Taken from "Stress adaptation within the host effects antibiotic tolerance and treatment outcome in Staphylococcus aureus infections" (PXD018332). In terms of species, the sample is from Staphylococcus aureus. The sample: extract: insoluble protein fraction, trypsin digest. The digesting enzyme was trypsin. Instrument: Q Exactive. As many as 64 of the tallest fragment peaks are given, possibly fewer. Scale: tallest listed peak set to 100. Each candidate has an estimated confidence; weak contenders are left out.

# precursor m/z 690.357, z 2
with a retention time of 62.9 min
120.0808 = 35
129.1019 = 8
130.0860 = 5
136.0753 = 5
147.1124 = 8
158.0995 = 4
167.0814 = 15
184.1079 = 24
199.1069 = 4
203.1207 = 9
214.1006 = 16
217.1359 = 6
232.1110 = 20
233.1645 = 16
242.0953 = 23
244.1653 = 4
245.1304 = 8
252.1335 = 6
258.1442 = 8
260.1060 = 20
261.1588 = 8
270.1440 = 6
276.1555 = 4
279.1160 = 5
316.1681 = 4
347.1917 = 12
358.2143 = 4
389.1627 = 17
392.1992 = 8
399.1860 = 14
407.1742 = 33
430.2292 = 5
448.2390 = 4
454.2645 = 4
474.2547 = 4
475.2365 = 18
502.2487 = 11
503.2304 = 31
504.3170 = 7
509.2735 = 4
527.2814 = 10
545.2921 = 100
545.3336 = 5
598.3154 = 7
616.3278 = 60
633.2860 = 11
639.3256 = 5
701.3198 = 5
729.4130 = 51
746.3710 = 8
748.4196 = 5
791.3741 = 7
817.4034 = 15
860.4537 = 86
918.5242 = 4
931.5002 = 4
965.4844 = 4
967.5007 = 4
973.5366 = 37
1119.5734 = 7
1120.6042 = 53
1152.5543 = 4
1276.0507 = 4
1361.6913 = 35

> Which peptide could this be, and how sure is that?
QMFIMLAPTAEK
Confidence: firm
Other candidates: none close

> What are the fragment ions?
147.1124,y1
276.1555,y2
347.1917,y3
448.2390,y4
545.2921,y5
616.3278,y6
729.4130,y7
860.4537,y8
973.5366,y9
1120.6042,y10
260.1060,b2
407.1742,b3
129.1019,y1-H2O
130.0860,y1-NH3
258.1442,y2-H2O
430.2292,y4-H2O
527.2814,y5-H2O
598.3154,y6-H2O
242.0953,b2-H2O
389.1627,b3-H2O
502.2487,b4-H2O
503.2304,b4-NH3
633.2860,b5-H2O
746.3710,b6-H2O
817.4034,b7-H2O
232.1110,a2
199.1069,int. PT
217.1359,int. IM-CO
233.1645,int. FI-CO
245.1304,int. IM
252.1335,int. APT-H2O
261.1588,int. FI
270.1440,int. APT
279.1160,int. MF
316.1681,int. MLA
358.2143,int. IML
392.1992,int. MFI
399.1860,int. PTAE
120.0808,immonium F

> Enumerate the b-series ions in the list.
b2 and b3.

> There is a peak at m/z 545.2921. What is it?
The signal at m/z 545.2921 corresponds to y5, namely the last 5 residues (PTAEK), charge 1+.

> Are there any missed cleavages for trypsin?
No site was missed.